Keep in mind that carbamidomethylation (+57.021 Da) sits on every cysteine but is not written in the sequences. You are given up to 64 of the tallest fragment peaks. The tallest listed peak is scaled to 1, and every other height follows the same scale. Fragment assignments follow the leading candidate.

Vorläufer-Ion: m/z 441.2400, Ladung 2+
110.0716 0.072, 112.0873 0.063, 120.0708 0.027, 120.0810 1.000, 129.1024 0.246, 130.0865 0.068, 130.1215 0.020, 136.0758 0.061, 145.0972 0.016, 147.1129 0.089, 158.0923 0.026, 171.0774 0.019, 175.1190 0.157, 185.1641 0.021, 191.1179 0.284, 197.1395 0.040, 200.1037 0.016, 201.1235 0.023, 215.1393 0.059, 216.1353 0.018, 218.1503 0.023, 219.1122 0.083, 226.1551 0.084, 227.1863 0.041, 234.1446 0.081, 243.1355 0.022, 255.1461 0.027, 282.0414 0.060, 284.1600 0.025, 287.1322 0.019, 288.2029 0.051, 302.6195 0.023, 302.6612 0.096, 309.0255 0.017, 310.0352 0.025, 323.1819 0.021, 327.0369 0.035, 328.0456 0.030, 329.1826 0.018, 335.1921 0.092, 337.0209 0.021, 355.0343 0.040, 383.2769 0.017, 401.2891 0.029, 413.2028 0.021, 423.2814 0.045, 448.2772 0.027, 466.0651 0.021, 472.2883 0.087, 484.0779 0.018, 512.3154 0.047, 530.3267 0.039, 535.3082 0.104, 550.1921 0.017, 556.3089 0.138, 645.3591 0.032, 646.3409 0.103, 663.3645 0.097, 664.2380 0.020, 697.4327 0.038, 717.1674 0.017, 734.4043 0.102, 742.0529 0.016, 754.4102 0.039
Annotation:
y1 +K 147.1129
y2 +S 234.1446
y3 +T 335.1921
y4 +L 448.2772
y5 +S 535.3082
y6 +Q 663.3645
y7 +A 734.4043
b2 +FA 219.1122
y1-H2O 129.1024
y1-NH3 130.0865
y2-H2O 216.1353
y6-H2O 645.3591
y6-NH3 646.3409
y6-H2O^2+ 323.1819
a2 191.1179
internal AQ 200.1037
internal SL 201.1235
internal LT 215.1393
internal AQS 287.1322
internal QSL 329.1826
imm. F 120.0810
ID: FAQSLTSK (0.99)
Chemical formula: C39H64N10O13
Precursor mass error: +0.0 ppm
Explained intensity: 60%
Bonds covered: 7 of 7
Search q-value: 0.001
Protein match: Serine hydroxymethyltransferase (LOC100843106, I1GNI8)
Taxon: Brachypodium distachyon
Observed mass: 880.465 Da
Order not shown by the fragments: none

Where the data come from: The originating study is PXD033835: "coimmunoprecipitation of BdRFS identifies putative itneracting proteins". The biological material was derived from Brachypodium distachyon. Enzyme: trypsin. The instrument was Q Exactive HF, and the fragmentation method was HCD.